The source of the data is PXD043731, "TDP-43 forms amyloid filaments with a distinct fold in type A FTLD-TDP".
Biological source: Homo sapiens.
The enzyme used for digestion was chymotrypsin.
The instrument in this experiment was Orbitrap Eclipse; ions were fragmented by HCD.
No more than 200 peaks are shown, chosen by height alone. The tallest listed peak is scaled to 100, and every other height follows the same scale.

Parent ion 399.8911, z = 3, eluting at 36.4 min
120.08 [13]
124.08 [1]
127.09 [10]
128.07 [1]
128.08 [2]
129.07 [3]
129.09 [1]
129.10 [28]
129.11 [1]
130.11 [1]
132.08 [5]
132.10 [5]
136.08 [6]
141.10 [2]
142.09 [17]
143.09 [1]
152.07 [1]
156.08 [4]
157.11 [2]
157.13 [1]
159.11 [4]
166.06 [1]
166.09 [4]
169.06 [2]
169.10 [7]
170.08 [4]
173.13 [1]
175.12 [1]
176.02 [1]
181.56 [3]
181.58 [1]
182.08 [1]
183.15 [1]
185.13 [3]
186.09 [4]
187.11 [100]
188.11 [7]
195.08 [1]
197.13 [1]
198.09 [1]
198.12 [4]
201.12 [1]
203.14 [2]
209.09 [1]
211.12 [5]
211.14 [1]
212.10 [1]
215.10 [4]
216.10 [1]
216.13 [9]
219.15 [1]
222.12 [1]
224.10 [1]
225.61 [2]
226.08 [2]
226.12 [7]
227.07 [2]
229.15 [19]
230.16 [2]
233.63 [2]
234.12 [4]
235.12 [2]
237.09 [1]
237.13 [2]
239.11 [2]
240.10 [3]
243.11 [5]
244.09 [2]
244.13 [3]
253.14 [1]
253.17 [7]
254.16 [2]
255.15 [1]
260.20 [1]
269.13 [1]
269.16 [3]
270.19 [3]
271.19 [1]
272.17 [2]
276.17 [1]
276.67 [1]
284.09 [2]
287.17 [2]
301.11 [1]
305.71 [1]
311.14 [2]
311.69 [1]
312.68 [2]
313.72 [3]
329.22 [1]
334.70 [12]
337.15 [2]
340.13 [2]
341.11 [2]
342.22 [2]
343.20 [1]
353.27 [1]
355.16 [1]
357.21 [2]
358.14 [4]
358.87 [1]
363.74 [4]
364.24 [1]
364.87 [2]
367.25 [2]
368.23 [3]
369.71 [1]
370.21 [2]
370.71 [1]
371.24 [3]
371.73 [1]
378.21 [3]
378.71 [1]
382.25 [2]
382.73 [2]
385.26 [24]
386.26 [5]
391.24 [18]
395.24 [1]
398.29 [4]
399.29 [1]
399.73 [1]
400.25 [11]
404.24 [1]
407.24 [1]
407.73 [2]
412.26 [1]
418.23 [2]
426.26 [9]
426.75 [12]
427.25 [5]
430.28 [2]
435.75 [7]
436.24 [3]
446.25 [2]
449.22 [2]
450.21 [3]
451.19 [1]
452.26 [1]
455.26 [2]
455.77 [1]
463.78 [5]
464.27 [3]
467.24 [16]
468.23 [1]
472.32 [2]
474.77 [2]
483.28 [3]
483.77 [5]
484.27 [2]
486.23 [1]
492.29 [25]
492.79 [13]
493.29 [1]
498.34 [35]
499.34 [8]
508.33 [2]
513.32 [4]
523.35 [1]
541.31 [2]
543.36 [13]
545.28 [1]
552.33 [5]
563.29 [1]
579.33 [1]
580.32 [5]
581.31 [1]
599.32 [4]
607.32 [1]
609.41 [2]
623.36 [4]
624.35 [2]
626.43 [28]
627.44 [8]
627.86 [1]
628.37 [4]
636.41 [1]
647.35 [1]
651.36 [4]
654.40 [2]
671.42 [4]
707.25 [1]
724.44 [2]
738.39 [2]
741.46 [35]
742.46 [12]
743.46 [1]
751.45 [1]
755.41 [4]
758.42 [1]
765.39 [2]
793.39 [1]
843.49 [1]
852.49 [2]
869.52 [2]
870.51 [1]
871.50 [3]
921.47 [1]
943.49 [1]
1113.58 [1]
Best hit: DVGGQDKIRPL
Estimated confidence: very high, 99%
Other candidates: n/a
Modifications: none; Formula: C51H88N16O17; Calculated mass: 1196.6513 Da; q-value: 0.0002
Peak identities:
a2: 187.11
y6: 741.46
y4: 498.34
y5: 626.43
y9(2+): 492.29
y3: 385.26
y2: 229.15
y9(2+) 13C: 492.79
y6 13C: 742.46
y7-NH3(2+): 426.75
y7-H2O(2+): 426.26
y4 13C: 499.34
y5 13C: 627.44
a2 13C: 188.11
internal GGQ: 243.11
y3 13C: 386.26
y9-NH3(2+): 483.77
y8(2+): 463.78
y1: 132.10
internal DKIR: 513.32
internal GGQD: 358.14
internal GQ: 186.09
b2: 215.10
internal KIR: 398.29
y9-H2O(2+): 483.28
a3: 244.13
y3-NH3: 368.23
y8(2+) 13C: 464.27
internal IR: 270.19
y5(2+): 313.72
y6(2+): 371.24
y7: 869.52
internal DKI: 357.21
y7-NH3: 852.49
b4-H2O: 311.14
y9-NH3(2+) 13C: 484.27
y6-NH3: 724.44
internal RP: 254.16
internal QD: 244.09
y3-H2O: 367.25
y5-NH3: 609.41
y2 13C: 230.16
y8-NH3(2+): 455.26
internal GQD: 301.11
internal KIR 13C: 399.29
y9(2+) 13C2: 493.29
internal QD-CO: 216.10
immonium R: 129.11